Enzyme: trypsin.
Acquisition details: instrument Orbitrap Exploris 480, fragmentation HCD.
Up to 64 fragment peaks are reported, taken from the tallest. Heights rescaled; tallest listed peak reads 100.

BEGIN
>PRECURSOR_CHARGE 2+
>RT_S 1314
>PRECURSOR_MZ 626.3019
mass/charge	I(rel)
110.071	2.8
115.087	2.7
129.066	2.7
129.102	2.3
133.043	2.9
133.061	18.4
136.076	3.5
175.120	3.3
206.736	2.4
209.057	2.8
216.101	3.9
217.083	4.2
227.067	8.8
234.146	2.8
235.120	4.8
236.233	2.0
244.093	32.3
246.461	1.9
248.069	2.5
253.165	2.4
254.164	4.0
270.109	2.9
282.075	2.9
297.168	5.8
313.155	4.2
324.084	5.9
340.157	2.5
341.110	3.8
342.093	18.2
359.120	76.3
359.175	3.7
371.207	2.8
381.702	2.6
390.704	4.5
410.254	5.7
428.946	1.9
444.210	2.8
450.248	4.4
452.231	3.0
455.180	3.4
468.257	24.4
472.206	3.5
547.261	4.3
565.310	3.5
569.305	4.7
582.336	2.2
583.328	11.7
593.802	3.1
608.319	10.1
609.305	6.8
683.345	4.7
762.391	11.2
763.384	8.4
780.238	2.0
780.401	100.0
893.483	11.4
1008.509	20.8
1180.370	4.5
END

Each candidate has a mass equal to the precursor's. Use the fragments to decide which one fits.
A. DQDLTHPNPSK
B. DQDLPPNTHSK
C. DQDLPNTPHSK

Choose C, DQDLPNTPHSK. b and y ions matched: 8 for A, 10 for B and 12 for C.

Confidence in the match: 0.99
Ion assignments: 234.146 = y2 +SK, 371.207 = y3 +H, 468.257 = y4 +P, 569.305 = y5 +T, 683.345 = y6 +N, 780.401 = y7 +P, 390.704 = y7^2, 893.483 = y8 +L, 1008.509 = y9 +D, 244.093 = b2 +DQ, 359.120 = b3 +D, 472.206 = b4 +L, 129.102 = y1-H2O, 450.248 = y4-H2O, 762.391 = y7-H2O, 381.702 = y7-H2O^2, 227.067 = b2-NH3, 341.110 = b3-H2O, 342.093 = b3-NH3, 455.180 = b4-NH3, 216.101 = a2, 444.210 = a4, 235.120 = int(PH), 547.261 = int(PNTPH), 110.071 = imm(H)